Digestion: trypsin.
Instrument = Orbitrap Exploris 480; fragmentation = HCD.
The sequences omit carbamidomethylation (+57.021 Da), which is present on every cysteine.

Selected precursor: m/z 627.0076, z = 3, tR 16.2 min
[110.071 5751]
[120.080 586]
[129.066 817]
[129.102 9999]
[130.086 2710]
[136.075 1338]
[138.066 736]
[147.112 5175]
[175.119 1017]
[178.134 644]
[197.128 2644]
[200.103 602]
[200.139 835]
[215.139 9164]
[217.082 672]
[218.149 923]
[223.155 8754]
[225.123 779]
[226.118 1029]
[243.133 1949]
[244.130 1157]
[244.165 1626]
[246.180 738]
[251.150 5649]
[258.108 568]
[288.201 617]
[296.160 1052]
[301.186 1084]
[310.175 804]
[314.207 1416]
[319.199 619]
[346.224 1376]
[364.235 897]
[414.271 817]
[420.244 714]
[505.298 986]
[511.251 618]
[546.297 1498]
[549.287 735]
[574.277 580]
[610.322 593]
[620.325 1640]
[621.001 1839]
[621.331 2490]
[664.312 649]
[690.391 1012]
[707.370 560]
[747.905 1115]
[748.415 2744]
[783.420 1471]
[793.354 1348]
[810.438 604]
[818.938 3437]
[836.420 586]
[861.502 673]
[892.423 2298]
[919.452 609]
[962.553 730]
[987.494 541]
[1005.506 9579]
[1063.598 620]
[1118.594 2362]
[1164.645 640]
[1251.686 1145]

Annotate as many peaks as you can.
y1 (147.112), y2 (246.180), y5 (505.298), y6 (620.325), y7 (748.415), y8 (861.502), y9 (962.553), y10 (1063.598), y11 (1164.645), y12 (1251.686), y13 2+ (690.391), y14 2+ (747.905), y15 2+ (783.420), y16 2+ (818.938), y16 3+ (546.297), b2 (243.133), y1-H2O (129.102), y1-NH3 (130.086), b2-H2O (225.123), b3-H2O (296.160), b6-H2O (610.322), b14-H2O 2+ (707.370), a2 (215.139), parent-H2O 3+ (621.001), parent-NH3 3+ (621.331), int AAD (258.108)

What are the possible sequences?
EIAADKSTTTLKDGTTVK (confidence 99%)